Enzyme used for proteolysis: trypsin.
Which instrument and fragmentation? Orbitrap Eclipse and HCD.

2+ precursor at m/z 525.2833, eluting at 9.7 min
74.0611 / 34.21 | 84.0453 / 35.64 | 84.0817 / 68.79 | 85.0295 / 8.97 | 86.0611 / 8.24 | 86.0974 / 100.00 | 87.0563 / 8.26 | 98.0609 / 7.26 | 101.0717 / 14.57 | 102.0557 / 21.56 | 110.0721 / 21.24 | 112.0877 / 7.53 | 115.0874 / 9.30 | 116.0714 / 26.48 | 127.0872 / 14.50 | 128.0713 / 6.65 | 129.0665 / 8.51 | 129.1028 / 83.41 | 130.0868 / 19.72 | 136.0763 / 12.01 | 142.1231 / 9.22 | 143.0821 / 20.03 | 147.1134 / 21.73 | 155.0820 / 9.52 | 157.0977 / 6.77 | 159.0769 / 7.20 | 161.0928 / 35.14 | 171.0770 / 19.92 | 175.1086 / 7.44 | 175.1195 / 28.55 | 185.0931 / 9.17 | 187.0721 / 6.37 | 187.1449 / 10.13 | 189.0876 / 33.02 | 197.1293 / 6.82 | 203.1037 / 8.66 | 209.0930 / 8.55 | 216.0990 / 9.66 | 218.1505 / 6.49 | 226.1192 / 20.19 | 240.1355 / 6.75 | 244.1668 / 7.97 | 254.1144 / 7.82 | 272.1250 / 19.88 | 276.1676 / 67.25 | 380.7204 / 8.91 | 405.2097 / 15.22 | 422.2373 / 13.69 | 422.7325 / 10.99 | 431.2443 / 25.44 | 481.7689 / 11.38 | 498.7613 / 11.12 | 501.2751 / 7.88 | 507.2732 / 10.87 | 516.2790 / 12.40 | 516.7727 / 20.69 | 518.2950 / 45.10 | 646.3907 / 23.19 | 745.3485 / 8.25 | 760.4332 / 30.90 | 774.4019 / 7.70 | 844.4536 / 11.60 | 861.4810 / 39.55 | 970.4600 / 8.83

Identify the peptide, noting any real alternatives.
{"STTNKLETR": "firm"}

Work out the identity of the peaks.
immonium T	74.0611
immonium E-H2O	84.0453
immonium K-NH3	84.0817
immonium L/I	86.0974
immonium N	87.0563
immonium E	102.0557
immonium R-NH3	112.0877
a2	161.0928
b2-H2O	171.0770
int. TT-CO	175.1086
y1	175.1195
int. TT-H2O	185.0931
b2	189.0876
int. TT	203.1037
int. TN	216.0990
b3-H2O	272.1250
y2	276.1676
y6^2	380.7204
y3	405.2097
y7-H2O^2	422.2373
y7-NH3^2	422.7325
y7^2	431.2443
y8^2	481.7689
parent-H2O^2	516.2790
parent-NH3^2	516.7727
y4	518.2950
y5	646.3907
y6	760.4332
b7	774.4019
y7-NH3	844.4536
y7	861.4810

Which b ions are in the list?
b2 and b7.